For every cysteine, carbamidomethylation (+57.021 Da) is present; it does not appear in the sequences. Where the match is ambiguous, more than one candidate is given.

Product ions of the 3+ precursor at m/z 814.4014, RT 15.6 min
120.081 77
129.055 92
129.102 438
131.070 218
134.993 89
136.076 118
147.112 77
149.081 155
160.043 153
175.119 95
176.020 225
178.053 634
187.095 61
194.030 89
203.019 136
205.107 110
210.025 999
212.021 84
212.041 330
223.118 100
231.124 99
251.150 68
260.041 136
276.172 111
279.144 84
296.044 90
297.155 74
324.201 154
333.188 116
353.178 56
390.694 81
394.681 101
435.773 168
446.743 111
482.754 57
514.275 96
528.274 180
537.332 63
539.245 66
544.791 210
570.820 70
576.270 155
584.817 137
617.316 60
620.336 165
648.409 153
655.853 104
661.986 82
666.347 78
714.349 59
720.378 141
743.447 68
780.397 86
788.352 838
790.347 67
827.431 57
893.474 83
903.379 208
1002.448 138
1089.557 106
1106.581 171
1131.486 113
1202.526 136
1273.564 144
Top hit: FKHLATGHYLAAEVDPDQDASR (99%)
Calculated mass: 2440.1771 Da | Mass error: +2.1 ppm | Matched intensity: 33% | From protein: Isoform 2 of Inositol 1,4,5-trisphosphate-gated calcium channel ITPR1 (Itpr1, P11881-2) | Protein positions: 305-326 | Measured neutral mass: 2440.182 Da | Order not fixed by the main ion series: F1-K2, H3-H8, P16-D17, Q18-D19, A20-S21
Peak identities: y7 = 788.35 | y8 = 903.38 | b9 2+ = 528.27 | b11 2+ = 620.34 | y5 = 576.27 | y12 = 1273.56 | b13 2+ = 720.38 | y9 = 1002.45 | b10 2+ = 584.82 | y11 = 1202.53 | imm Y = 136.08 | y3 = 333.19 | y10 = 1131.49 | b8 2+ = 446.74 | b2 = 276.17 | b12 2+ = 655.85 | y7 2+ = 394.68 | y1 = 175.12 | imm F = 120.08 | b15 2+ = 827.43

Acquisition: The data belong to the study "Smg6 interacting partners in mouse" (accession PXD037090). The sample comes from Mus musculus. The protease here was trypsin. MS/MS on LTQ Orbitrap Elite, fragmentation by HCD.